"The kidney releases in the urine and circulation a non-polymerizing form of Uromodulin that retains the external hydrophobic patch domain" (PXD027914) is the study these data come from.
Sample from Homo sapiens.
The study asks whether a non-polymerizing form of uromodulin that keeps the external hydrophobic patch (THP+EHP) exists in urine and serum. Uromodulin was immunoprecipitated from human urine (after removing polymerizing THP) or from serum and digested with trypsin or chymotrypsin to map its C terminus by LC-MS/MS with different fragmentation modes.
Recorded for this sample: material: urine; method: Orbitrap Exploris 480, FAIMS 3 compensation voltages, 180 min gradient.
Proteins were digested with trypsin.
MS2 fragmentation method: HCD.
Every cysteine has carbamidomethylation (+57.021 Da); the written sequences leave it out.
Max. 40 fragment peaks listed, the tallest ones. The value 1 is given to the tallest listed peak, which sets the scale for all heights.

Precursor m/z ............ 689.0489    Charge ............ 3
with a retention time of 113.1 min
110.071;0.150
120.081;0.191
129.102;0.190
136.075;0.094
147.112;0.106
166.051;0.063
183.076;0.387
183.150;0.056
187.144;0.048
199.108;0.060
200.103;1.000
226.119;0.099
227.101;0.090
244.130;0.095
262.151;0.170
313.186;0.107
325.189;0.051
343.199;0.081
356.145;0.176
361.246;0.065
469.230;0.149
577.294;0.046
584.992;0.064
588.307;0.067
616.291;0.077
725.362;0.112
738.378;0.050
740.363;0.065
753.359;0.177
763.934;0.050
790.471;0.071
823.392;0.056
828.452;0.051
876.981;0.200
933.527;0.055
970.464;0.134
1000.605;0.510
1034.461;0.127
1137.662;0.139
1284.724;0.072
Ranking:
* AQLPEELFHPLTSLQTLK (very strong)
Modifications: none | Molecular formula: C95H153N23O28 | Matched intensity: 76% | Bonds covered: 10 of 17 | Protein: Carboxypeptidase N subunit 2 (CPN2, P22792)
Identified fragments: [(110.071, "immonium H"), (120.081, "immonium F"), (129.102, "y_1-H2O"), (147.112, "y_1"), (183.076, "b_2-NH3"), (199.108, "internal PE-CO"), (200.103, "b_2"), (227.101, "internal PE"), (313.186, "b_3"), (325.189, "internal LQT-H2O"), (343.199, "internal LQT"), (356.145, "internal PEE"), (361.246, "y_3"), (469.230, "internal LPEE"), (584.992, "y_15³⁺"), (753.359, "internal PEELFH"), (763.934, "y_13²⁺"), (790.471, "y_7"), (828.452, "y_14²⁺"), (876.981, "y_15²⁺"), (933.527, "y_16²⁺"), (1000.605, "y_9"), (1137.662, "y_10"), (1284.724, "y_11")]